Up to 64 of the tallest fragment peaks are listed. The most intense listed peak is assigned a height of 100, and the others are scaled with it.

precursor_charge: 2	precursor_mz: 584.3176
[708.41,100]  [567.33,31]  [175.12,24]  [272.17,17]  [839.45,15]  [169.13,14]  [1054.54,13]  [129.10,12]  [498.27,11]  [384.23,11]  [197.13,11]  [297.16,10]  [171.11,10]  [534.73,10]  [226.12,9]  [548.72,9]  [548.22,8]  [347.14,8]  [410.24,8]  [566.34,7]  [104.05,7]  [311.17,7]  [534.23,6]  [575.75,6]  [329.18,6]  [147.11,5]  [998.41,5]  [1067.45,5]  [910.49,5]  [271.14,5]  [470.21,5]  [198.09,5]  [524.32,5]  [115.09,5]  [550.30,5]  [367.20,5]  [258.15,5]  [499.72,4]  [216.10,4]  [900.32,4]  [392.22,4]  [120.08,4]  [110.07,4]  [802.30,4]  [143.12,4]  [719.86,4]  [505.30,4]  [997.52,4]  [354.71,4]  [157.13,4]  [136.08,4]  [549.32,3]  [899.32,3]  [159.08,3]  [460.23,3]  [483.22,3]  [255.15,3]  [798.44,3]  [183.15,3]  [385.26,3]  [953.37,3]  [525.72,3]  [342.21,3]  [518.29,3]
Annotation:
mz,ion
175.12,y1
272.17,y2
498.27,y4
708.41,y6
354.71,y6²⁺
839.45,y7
910.49,y8
997.52,y9
1054.54,y10
171.11,b2
258.15,b3
329.18,b4
460.23,b5
255.15,y2-NH3
311.17,b4-H2O
143.12,a2
159.08,int SA
198.09,int GSA-H2O
216.10,int GSA
347.14,int GSAM
104.05,M immonium
Proposed peptide: IGSAMPLPEPR [confident, 99%]
PTMs: none
Elemental formula: C51H86N14O15S
Calculated mass: 1166.6118 Da
Share of listed intensity explained: 49%
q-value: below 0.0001
From protein: Cell shape-determining protein MreB (mreB, A0A4P6HJF6)
Precursor neutral mass: 1166.621 Da

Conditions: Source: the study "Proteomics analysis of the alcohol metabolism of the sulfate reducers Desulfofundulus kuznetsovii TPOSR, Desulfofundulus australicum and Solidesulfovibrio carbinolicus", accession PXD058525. Sample conditions: material: cells; genotype: wild type; treatment: electron donor: methanol; dose: 20 mM; medium: sulfate basal medium with cobalt and vitamin B12; time: mid-exponential phase. Protein digestion was performed with trypsin. MS/MS on Orbitrap Exploris 480, fragmentation by HCD.